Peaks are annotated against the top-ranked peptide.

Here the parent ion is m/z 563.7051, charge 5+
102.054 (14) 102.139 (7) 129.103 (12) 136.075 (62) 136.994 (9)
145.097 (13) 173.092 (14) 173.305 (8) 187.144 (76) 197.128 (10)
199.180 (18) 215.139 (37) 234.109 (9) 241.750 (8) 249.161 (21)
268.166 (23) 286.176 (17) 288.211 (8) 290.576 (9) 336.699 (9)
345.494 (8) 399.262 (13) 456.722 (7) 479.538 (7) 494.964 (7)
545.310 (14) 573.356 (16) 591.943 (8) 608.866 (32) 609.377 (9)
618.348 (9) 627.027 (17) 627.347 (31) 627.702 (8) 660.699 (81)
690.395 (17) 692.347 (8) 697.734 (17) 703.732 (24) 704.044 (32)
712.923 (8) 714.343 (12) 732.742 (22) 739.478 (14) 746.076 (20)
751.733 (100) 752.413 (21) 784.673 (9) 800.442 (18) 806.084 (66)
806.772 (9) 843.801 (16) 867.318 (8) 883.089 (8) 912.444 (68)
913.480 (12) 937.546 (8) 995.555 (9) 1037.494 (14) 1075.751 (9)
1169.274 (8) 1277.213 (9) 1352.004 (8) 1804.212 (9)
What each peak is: E immonium = 102.054; y1-H2O = 129.103; Y immonium = 136.075; a2 = 145.097; b2 = 173.092; b3-H2O = 268.166; b3 = 286.176; b4 = 399.262; y9^2 = 573.356; y10^2 = 608.866; y17^3 = 660.699; y11^2 = 690.395; y20^3 = 751.733; y21^3 = 806.084
What it could be: {"ATILYGSETGRAQSYAQQLGRLFRK": "90%"}
Molecular formula: C124H200N38O37
Protein: Nitric oxide synthase 3 (NOS3, P29474)
Protein's organism: Homo sapiens
Stretches of unproven order: A1-T2, G6-E8, T9-S14, Q17-K25

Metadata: The sample derives from Homo sapiens. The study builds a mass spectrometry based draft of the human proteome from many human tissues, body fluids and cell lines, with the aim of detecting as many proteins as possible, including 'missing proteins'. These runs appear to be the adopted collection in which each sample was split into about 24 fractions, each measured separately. Enzyme: trypsin. Note that fragmentation was by HCD.